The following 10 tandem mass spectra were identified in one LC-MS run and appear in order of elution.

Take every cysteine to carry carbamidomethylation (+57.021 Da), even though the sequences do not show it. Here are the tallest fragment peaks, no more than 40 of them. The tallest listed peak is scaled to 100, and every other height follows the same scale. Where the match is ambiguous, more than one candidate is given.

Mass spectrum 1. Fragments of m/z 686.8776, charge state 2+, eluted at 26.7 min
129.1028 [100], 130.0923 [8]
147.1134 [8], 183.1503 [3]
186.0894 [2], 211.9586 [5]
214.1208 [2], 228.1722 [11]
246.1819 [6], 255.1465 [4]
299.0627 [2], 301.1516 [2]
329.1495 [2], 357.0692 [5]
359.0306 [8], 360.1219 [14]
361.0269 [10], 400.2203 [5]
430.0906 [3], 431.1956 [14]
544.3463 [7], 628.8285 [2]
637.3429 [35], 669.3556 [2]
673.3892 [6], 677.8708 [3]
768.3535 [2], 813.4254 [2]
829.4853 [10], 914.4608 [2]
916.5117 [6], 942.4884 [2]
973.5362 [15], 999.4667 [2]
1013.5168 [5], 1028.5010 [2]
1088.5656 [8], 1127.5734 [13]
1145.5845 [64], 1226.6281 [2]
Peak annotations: 147.1134 is y(1) | 246.1819 is y(2) | 544.3463 is y(5) | 673.3892 is y(6) | 829.4853 is y(8) | 916.5117 is y(9) | 973.5362 is y(10) | 1088.5656 is y(11) | 1145.5845 is y(12) | 637.3429 is y(13)^2 | 228.1722 is b(2) | 400.2203 is b(4) | 301.1516 is b(7)^2 | 942.4884 is b(10) | 1127.5734 is b(12) | 129.1028 is y(1)-H2O | 628.8285 is y(13)-NH3^2 | 677.8708 is precursor-H2O^2 | 186.0894 is internal AN | 214.1208 is internal NV
Match: VKGDGSGVELANVK
Probability correct: 99%
Precursor error: +3.5 ppm | Share of listed intensity explained: 76% | Protein match: Electron transfer flavoprotein subunit beta (etfB, Q57AT3) | Position in protein: 19-32

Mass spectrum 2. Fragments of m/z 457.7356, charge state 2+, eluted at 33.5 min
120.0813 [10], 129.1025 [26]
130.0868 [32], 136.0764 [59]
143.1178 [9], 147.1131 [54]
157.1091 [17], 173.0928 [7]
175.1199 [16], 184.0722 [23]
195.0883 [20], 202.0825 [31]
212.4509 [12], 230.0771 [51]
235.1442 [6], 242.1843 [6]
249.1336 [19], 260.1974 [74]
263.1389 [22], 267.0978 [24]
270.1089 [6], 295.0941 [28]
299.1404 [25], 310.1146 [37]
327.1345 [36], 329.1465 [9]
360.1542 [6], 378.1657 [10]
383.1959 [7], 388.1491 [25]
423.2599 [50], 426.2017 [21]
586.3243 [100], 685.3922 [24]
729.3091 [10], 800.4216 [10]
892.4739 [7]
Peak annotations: 147.1131 is y(1) | 260.1974 is y(2) | 423.2599 is y(3) | 586.3243 is y(4) | 685.3922 is y(5) | 800.4216 is y(6) | 230.0771 is b(2) | 329.1465 is b(3) | 129.1025 is y(1)-H2O | 130.0868 is y(1)-NH3 | 242.1843 is y(2)-H2O | 202.0825 is a(2) | 235.1442 is internal VY-CO | 263.1389 is internal VY | 299.1404 is internal YY-CO | 327.1345 is internal YY | 378.1657 is internal DVY | 426.2017 is internal VYY | 136.0764 is imm(Y)
Match: NDVYYIK
Probability correct: 99%
Precursor error: +2.3 ppm | Share of listed intensity explained: 70% | Protein match: Choloylglycine hydrolase family protein (BruAb1_1463, Q57C43) | Position in protein: 323-329

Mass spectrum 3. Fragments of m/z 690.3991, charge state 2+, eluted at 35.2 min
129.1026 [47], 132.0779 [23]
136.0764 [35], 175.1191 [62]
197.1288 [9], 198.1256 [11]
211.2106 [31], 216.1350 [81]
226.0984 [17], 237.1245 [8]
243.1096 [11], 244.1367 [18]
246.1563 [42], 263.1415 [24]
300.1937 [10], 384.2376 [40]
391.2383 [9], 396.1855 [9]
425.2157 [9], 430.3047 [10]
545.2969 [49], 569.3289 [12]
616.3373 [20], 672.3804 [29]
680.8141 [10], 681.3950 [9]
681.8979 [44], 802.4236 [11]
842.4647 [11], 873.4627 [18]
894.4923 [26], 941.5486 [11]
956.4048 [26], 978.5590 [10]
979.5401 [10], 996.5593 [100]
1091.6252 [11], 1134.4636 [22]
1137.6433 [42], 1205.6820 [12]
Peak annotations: 175.1191 is y(1) | 996.5593 is y(9) | 384.2376 is b(3) | 978.5590 is b(9) | 1091.6252 is b(10) | 1205.6820 is b(11) | 979.5401 is y(9)-NH3 | 681.3950 is precursor-H2O^2
Match: LNRPQALNALNR
Probability correct: 90%
Precursor error: +3.1 ppm | Share of listed intensity explained: 26% | Protein match: enoyl-CoA hydratase (BruAb1_2157, Q57A82) | Position in protein: 19-30

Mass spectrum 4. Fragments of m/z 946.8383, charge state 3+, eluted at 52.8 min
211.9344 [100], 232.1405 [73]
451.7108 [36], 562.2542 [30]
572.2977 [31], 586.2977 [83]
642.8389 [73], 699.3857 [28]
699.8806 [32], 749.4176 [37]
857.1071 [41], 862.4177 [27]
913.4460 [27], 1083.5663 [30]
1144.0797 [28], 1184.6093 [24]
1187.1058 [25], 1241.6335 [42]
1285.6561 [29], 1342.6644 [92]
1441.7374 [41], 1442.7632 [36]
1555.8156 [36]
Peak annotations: 232.1405 is y(2) | 562.2542 is y(6) | 913.4460 is y(9) | 1083.5663 is y(11) | 1184.6093 is y(12) | 1241.6335 is y(13) | 1342.6644 is y(14) | 1441.7374 is y(15) | 1187.1058 is y(24)^2 | 857.1071 is y(26)^3 | 586.2977 is b(12)^2 | 642.8389 is b(13)^2 | 699.3857 is b(14)^2
Match: VGLPVSHADSAHLIVTGTGLTHLGSADGR
Probability correct: 90%
Precursor error: +5.2 ppm | Share of listed intensity explained: 61% | Protein match: Sugar transporter (BruAb2_0291, Q579F9) | Position in protein: 72-100

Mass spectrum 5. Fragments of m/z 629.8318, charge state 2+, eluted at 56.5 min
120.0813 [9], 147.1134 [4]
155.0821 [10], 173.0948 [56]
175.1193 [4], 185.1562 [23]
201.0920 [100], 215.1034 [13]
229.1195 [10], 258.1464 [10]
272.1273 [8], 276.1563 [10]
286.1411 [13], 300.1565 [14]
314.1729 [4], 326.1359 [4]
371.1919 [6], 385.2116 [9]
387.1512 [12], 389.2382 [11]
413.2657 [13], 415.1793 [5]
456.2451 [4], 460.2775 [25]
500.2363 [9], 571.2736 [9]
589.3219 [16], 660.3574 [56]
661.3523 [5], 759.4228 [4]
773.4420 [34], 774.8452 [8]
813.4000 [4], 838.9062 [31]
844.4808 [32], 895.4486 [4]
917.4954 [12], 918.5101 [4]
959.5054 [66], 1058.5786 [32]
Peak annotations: 147.1134 is y(1) | 276.1563 is y(2) | 389.2382 is y(3) | 460.2775 is y(4) | 589.3219 is y(5) | 660.3574 is y(6) | 773.4420 is y(7) | 844.4808 is y(8) | 959.5054 is y(9) | 1058.5786 is y(10) | 300.1565 is b(3) | 415.1793 is b(4) | 258.1464 is y(2)-H2O | 173.0948 is a(2) | 215.1034 is internal VD | 229.1195 is internal EV | 272.1273 is internal AEA | 286.1411 is internal VDA | 314.1729 is internal LAE | 371.1919 is internal DALA | 385.2116 is internal ALAE
Match: AEVDALAEALEK
Probability correct: 99%
Precursor error: +3.0 ppm | Share of listed intensity explained: 62% | Protein match: Cysteine desulfurase (BruAb1_0943, Q57DH7) | Position in protein: 397-408

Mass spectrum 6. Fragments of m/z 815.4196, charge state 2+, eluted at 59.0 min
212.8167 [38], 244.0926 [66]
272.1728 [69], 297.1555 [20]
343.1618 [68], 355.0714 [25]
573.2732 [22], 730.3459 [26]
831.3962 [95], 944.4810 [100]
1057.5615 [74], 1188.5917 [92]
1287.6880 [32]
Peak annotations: 272.1728 is y(2) | 730.3459 is y(7) | 831.3962 is y(8) | 944.4810 is y(9) | 1057.5615 is y(10) | 1188.5917 is y(11) | 1287.6880 is y(12) | 244.0926 is b(2) | 343.1618 is b(3) | 573.2732 is b(5)
Match: ENVVMILTGSQGEPR
Probability correct: 99%
Precursor error: +3.3 ppm | Share of listed intensity explained: 88% | Protein match: Metallo-beta-lactamase family protein (BruAb1_0831, Q57DT6) | Position in protein: 295-309

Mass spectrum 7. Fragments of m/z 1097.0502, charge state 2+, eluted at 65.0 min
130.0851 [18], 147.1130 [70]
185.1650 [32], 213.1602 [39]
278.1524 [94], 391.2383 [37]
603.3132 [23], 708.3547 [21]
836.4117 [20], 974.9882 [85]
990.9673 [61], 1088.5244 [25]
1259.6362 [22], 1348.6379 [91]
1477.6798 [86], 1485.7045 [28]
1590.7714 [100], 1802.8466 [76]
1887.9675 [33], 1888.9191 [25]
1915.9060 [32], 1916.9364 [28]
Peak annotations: 147.1130 is y(1) | 278.1524 is y(2) | 391.2383 is y(3) | 708.3547 is y(5) | 1348.6379 is y(11) | 1477.6798 is y(12) | 1590.7714 is y(13) | 990.9673 is y(16)^2 | 213.1602 is b(2) | 603.3132 is b(5) | 1259.6362 is b(11) | 1485.7045 is b(13) | 836.4117 is b(14)^2 | 1802.8466 is b(15) | 1915.9060 is b(16) | 130.0851 is y(1)-NH3 | 185.1650 is a(2) | 1088.5244 is precursor-NH3^2
Match: IVENFLESGNRPEWMIMK
Probability correct: 99%
Precursor error: +4.6 ppm | Share of listed intensity explained: 84% | Protein match: DNA-directed RNA polymerase subunit beta' (rpoC, Q57CP9) | Position in protein: 225-242

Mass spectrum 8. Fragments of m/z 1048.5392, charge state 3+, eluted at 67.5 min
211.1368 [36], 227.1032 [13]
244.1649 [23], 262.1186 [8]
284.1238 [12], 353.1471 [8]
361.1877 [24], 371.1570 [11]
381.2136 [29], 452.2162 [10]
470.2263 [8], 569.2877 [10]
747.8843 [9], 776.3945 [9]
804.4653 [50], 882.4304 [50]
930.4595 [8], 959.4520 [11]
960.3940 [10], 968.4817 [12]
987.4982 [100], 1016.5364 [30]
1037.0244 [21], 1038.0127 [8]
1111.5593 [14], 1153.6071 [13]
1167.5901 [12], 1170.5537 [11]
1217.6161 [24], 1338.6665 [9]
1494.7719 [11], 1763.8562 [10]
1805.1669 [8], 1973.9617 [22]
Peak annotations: 381.2136 is y(3) | 804.4653 is y(7) | 1016.5364 is y(9) | 1153.6071 is y(10) | 776.3945 is y(14)^2 | 1763.8562 is y(16) | 882.4304 is y(16)^2 | 1973.9617 is y(18) | 987.4982 is y(18)^2 | 1037.0244 is y(19)^2 | 1167.5901 is y(21)^2 | 1338.6665 is y(25)^2 | 1170.5537 is b(23)^2 | 930.4595 is y(17)-NH3^2 | 227.1032 is internal PE | 262.1186 is internal NF | 284.1238 is internal PEG | 361.1877 is internal VNF | 371.1570 is internal PEGS | 470.2263 is internal PEGSV
Match: LGAPEGSVVNFVPLPDFGGHHPDPNLVYAK
Probability correct: 90%
Precursor error: +2.6 ppm | Share of listed intensity explained: 70% | Protein match: phosphoglucomutase (alpha-D-glucose-1,6-bisphosphate-dependent) (pgm, Q57FV8) | Position in protein: 229-258

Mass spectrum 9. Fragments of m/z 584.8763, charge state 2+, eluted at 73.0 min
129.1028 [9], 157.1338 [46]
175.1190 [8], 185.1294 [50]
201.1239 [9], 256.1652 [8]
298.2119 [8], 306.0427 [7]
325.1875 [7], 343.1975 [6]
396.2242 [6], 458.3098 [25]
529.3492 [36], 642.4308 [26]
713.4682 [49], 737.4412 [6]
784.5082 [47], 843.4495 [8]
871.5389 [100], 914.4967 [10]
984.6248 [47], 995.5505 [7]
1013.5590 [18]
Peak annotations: 175.1190 is y(1) | 458.3098 is y(4) | 529.3492 is y(5) | 642.4308 is y(6) | 713.4682 is y(7) | 784.5082 is y(8) | 871.5389 is y(9) | 984.6248 is y(10) | 185.1294 is b(2) | 298.2119 is b(3) | 157.1338 is a(2) | 201.1239 is internal LS | 256.1652 is internal AAL | 343.1975 is internal LSAA
Match: ALLSAALAGLIR
Probability correct: 99%
Precursor error: +3.5 ppm | Share of listed intensity explained: 86% | Protein match: D-3-phosphoglycerate dehydrogenase (serA-1, Q57BJ5) | Position in protein: 367-378

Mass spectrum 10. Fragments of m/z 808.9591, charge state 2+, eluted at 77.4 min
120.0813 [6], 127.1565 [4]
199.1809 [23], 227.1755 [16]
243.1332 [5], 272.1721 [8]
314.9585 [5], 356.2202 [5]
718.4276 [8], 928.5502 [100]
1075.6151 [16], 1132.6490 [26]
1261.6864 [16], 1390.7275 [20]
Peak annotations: 272.1721 is y(2) | 718.4276 is y(6) | 928.5502 is y(8) | 1075.6151 is y(9) | 1132.6490 is y(10) | 1261.6864 is y(11) | 1390.7275 is y(12) | 227.1755 is b(2) | 356.2202 is b(3) | 199.1809 is a(2) | 243.1332 is internal IE | 120.0813 is imm(F)
Match: LIEEGFPIVSFLPR
Probability correct: 99%
Precursor error: +3.9 ppm | Share of listed intensity explained: 97% | Protein match: NagB, glucosamine-fructose-6-phosphate aminotransferase (nagB, Q579D1) | Position in protein: 249-262

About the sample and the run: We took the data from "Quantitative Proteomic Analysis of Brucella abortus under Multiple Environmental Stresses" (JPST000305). This sample is of Brucella abortus origin. Recorded for this sample: strain: 104-M; material: cells. Cleavage enzyme: trypsin. Mass spectrometer used: Q Exactive.